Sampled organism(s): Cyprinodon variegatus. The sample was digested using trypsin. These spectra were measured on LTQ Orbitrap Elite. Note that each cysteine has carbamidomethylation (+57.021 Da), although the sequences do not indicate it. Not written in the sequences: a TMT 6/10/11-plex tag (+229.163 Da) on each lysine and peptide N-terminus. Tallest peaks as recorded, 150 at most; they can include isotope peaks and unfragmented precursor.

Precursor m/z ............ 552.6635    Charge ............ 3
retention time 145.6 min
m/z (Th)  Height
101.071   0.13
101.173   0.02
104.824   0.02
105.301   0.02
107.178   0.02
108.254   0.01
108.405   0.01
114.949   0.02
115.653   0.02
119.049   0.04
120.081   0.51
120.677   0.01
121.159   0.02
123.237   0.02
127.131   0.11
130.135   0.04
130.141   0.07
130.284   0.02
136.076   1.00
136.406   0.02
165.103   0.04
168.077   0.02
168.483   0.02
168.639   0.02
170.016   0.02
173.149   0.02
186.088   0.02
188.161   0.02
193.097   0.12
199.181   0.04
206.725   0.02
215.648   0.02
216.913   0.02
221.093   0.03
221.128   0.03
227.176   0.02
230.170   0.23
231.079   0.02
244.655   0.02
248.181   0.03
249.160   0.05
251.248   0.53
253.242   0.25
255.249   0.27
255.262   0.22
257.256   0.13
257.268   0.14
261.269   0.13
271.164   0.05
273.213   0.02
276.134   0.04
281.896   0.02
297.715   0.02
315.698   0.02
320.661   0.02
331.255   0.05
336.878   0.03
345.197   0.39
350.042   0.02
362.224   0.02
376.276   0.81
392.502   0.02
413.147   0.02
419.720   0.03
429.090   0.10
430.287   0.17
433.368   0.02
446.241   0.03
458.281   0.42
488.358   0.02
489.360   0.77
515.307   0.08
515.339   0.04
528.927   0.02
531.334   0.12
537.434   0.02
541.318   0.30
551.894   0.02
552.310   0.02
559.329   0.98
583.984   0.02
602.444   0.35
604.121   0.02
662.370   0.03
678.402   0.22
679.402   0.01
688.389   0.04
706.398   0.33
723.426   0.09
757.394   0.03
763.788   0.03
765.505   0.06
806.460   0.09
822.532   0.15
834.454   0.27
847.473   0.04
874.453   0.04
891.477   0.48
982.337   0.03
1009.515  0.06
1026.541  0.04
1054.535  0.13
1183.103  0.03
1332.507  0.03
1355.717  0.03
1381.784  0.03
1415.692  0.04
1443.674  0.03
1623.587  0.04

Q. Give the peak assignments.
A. {"376.276": "y(1) +K", "489.360": "y(2) +I", "602.444": "y(3) +L", "765.505": "y(4) +Y", "822.532": "y(5) +G", "345.197": "b(1) +D", "458.281": "b(2) +I", "559.329": "b(3) +T", "706.398": "b(4) +F", "834.454": "b(5) +Q", "891.477": "b(6) +G", "1054.535": "b(7) +Y", "541.318": "b(3)-H2O", "688.389": "b(4)-H2O", "874.453": "b(6)-NH3", "430.287": "a(2)", "531.334": "a(3)", "678.402": "a(4)", "806.460": "a(5)", "1026.541": "a(7)", "186.088": "int QG", "193.097": "int GY-CO", "199.181": "int LI-CO", "221.093": "int GY", "227.176": "int LI", "276.134": "int FQ", "101.071": "Imm-Q", "120.081": "Imm-F", "136.076": "Imm-Y", "230.170": "whole tag", "127.131": "reporter ion", "130.135": "reporter ion", "130.141": "reporter ion", "679.402": "a(4) M+1"}

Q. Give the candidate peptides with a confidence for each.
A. DITFQGYLIK (very high)